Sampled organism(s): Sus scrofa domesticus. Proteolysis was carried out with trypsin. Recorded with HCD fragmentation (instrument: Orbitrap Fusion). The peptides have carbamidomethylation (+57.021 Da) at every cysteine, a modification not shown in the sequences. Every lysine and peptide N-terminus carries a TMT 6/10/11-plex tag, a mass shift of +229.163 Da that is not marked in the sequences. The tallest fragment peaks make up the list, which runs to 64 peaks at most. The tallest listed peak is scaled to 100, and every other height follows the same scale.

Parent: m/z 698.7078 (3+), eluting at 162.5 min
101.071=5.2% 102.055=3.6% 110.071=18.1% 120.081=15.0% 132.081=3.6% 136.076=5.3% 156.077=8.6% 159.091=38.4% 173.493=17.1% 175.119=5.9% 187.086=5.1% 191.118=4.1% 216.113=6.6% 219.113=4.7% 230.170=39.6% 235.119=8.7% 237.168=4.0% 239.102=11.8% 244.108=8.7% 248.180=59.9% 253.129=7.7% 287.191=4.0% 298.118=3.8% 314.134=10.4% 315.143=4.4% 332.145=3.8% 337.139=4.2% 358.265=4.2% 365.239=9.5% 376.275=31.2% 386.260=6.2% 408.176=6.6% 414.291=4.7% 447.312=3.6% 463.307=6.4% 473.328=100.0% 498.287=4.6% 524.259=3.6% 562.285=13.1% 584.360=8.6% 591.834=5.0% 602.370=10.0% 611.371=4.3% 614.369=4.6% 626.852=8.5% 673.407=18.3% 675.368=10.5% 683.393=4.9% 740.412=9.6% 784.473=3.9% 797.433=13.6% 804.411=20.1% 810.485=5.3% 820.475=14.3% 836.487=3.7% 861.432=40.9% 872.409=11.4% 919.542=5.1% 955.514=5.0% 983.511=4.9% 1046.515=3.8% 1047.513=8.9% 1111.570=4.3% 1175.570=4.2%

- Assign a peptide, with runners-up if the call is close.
  M(ox)GQLEGWQVFAEPK, secure, 99%

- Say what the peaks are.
  376.275: y1 +K, 473.328: y2 +P, 237.168: y2^2, 602.370: y3 +E, 673.407: y4 +A, 820.475: y5 +F, 919.542: y6 +V, 562.285: b3 +M(ox)GQ, 675.368: b4 +L, 804.411: b5 +E, 861.432: b6 +G, 1047.513: b7 +W, 1175.570: b8 +Q, 358.265: y1-H2O, 584.360: y3-H2O, 498.287: b3-CH4SO, 611.371: b4-CH4SO, 740.412: b5-CH4SO, 797.433: b6-CH4SO, 983.511: b7-CH4SO, 1111.570: b8-CH4SO, 191.118: int FA-CO, 216.113: int GW-CO, 219.113: int FA, 244.108: int GW, 315.143: int WQ, 101.071: imm. Q, 102.055: imm. E, 120.081: imm. F, 159.091: imm. W, 230.170: tag ion

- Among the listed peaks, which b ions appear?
  b3, b4, b5, b6, b7 and b8.

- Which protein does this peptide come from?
  NADH dehydrogenase [ubiquinone] 1 alpha subcomplex subunit 11 (NDUFA11, A0A8D1UWC0), residues 127 to 140.